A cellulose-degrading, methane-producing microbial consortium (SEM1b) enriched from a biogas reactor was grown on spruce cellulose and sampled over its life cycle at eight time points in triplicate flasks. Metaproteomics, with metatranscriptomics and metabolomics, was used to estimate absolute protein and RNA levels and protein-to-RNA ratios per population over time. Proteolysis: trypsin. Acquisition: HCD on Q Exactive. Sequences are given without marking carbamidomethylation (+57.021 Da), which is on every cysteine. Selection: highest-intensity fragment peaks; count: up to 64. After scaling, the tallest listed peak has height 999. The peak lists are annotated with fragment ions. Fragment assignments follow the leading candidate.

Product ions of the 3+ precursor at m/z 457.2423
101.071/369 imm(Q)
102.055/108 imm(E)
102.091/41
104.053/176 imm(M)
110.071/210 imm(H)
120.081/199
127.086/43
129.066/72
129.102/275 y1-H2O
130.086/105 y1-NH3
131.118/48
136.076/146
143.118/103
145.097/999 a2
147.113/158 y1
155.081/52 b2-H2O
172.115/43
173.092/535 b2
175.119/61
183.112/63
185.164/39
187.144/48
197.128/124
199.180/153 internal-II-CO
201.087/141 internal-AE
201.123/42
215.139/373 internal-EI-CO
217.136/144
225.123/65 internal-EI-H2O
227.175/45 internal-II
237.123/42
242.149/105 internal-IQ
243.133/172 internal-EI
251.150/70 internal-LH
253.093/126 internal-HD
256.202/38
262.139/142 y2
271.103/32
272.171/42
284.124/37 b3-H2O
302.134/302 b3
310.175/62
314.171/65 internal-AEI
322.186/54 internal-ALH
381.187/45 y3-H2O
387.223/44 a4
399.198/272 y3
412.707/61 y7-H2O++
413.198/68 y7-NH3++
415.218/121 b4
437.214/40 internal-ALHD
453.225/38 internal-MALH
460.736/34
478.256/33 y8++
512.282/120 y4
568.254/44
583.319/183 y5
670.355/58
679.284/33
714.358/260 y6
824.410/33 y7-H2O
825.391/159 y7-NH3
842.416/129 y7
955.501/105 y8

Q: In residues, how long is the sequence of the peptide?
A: A total of 12 residues.

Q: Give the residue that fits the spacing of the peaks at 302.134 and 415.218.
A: Peak-to-peak difference 113.084; matches leucine or isoleucine (L/I), residue mass 113.084.

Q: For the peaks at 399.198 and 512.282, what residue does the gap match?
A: The gap comes to 113.084. The residue that fits is leucine or isoleucine (L/I), residue mass 113.084.

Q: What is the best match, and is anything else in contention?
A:
#1 TAEIIQMALHDK (firm)

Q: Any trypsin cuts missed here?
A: Zero missed sites.

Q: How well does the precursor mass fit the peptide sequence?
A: Calc. m/z 457.2430, error -1.5 ppm.